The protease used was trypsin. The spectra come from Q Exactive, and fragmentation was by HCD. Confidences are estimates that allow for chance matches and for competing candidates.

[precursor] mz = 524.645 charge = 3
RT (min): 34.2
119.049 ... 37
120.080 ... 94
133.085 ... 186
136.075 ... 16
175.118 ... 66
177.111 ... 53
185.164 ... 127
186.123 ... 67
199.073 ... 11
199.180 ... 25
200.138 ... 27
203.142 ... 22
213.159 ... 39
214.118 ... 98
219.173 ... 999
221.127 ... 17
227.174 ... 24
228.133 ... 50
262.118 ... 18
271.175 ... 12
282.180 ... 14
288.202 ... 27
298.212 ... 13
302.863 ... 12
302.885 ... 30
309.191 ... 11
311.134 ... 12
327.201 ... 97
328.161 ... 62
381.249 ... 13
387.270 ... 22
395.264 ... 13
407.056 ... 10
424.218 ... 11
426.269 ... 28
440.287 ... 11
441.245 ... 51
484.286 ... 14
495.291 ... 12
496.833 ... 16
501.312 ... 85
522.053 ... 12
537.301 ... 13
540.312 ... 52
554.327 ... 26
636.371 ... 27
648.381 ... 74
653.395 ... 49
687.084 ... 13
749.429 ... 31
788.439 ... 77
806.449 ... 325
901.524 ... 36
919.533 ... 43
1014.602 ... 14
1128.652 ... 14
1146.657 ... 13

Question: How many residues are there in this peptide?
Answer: Its length is 14 residues.

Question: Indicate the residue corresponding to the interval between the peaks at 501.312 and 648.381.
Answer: The gap amounts to 147.069; the matching residue is phenylalanine (F) at residue mass 147.068.

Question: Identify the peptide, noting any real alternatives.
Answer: VINVNLIGTFNVIR
Est. probability: 99%

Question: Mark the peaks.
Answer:
806.449,y7
185.164,a2
214.118,int. NV
327.201,b3
120.080,immonium F
501.312,y4
788.439,y7-H2O
648.381,y5
186.123,int. NV-CO
175.118,y1
328.161,int. NVN
540.312,b5
441.245,int. INVN
228.133,int. IN
653.395,b6
919.533,y8
213.159,b2
901.524,y8-H2O
749.429,y6
426.269,b4
200.138,int. IN-CO
288.202,y2
636.371,b6-NH3
199.180,int. LI-CO
227.174,int. LI
387.270,y3
262.118,int. FN
1128.652,y10-H2O
1014.602,y9-H2O
484.286,y4-NH3
1146.657,y10
271.175,y2-NH3
440.287,int. VNLI
309.191,b3-H2O